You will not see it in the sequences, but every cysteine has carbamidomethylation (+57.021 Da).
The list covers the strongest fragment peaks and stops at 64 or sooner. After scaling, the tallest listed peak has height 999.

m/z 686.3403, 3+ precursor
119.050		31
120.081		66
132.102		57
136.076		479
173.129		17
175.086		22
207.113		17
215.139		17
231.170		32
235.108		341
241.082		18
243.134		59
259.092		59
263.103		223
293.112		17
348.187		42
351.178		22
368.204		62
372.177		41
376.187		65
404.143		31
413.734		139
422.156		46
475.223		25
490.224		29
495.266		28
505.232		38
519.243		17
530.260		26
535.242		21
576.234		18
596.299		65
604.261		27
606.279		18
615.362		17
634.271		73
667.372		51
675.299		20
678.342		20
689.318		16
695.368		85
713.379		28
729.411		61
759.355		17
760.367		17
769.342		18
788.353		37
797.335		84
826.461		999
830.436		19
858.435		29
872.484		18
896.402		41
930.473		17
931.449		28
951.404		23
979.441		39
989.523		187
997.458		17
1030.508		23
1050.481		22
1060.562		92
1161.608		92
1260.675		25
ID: DFIEEYVTAYPNRPMVL (99%)
Modifications: none
Calculated monoisotopic mass: 2055.9976 Da
Backbone bonds with an ion: 13 of 16
Species: Homo sapiens
Precursor neutral mass: 2055.999 Da
Residues the ladder does not order: D1-F2, R13-M15
Assigned peaks: 120.081 is imm F, 132.102 is y1, 136.076 is imm Y, 215.139 is internal IE-CO, 231.170 is y2, 235.108 is a2, 241.082 is internal EE-H2O, 243.134 is internal IE, 259.092 is internal EE, 263.103 is b2, 293.112 is internal EY, 348.187 is a3, 368.204 is internal PNR, 372.177 is internal IEE, 376.187 is b3, 404.143 is internal EEY-H2O, 413.734 is y7(2+), 422.156 is internal EEY, 495.266 is y8(2+), 505.232 is b4, 519.243 is internal FIEE, 535.242 is internal IEEY, 596.299 is internal PNRPM, 606.279 is a5, 615.362 is y5, 634.271 is b5, 695.368 is internal PNRPMV, 729.411 is y6, 769.342 is a6, 797.335 is b6, 826.461 is y7, 896.402 is b7, 979.441 is b8-H2O, 989.523 is y8, 997.458 is b8, 1050.481 is b9-H2O, 1060.562 is y9, 1161.608 is y10, 1260.675 is y11

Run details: Biological source: Homo sapiens. The spectra were recorded with HCD fragmentation.